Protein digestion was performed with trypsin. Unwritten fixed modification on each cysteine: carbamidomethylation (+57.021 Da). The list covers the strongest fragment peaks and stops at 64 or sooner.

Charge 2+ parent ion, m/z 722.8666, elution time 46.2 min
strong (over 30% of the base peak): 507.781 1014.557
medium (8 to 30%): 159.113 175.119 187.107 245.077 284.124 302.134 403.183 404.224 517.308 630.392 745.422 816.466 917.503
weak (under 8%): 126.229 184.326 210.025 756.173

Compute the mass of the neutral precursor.
Mass (neutral) 1443.719 Da, computed as (m/z − 1.00728) × 2.

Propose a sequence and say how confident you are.
#1 VSDEPTADLLTQR [99%]

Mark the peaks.
175.12  y1
404.22  y3
517.31  y4
630.39  y5
745.42  y6
917.50  y8
1014.56  y9
507.78  y9++
187.11  b2
302.13  b3
284.12  b3-H2O
159.11  a2
245.08  internal DE

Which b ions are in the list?
b2 and b3.

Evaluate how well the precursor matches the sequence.
Calc. m/z 722.8675, error -1.3 ppm.

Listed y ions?
y1, y3, y4, y5, y6, y8 and y9.

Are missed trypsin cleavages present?
No site was missed.